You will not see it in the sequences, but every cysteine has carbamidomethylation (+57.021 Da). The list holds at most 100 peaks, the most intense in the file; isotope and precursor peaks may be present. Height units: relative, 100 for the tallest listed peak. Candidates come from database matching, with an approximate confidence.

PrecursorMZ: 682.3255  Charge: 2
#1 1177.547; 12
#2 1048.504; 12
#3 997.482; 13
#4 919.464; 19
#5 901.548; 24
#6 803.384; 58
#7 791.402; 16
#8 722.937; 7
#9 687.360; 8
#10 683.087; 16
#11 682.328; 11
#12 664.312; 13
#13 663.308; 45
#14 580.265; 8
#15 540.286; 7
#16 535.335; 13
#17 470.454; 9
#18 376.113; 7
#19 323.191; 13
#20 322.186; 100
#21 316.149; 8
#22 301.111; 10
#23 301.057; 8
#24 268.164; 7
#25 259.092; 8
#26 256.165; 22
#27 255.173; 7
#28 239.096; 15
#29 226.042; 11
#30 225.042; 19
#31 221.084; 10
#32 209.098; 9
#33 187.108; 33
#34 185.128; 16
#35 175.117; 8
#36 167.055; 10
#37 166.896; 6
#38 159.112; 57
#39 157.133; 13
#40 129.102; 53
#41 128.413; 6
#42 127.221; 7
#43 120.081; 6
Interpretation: SVEEGAKPEDFR [0.99]
Modifications: none
Theoretical neutral mass: 1362.6416 Da
Precursor error: -3.7 ppm
Matched intensity: 49%
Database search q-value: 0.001
Marked peaks:
F immonium: 120.081
a2: 159.112
y1: 175.117
b2: 187.108
internal-EE: 259.092
b3: 316.149
y2: 322.186
y2 13C: 323.191
y10-H2O(2+): 580.265
y5: 663.308
y5 13C: 664.312
precursor(2+): 682.328
y6: 791.402
y8: 919.464
y9: 1048.504
y10: 1177.547

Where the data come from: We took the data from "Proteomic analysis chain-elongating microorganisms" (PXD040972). Cell pellets lysed by bead beating in TEAB/NaDOC/B-PER, TCA precipitation, reduction, alkylation, trypsin digestion, HLB SPE; nanoLC C18 (EASY-nLC 1200) with Q Exactive Plus Orbitrap, DDA top 10, label-free quantification. The sample: organism: Clostridium kluyveri-dominated enrichment culture; material: cell pellet; medium: mineral medium. Proteins were subjected to digestion with trypsin. Fragment ions were generated by HCD.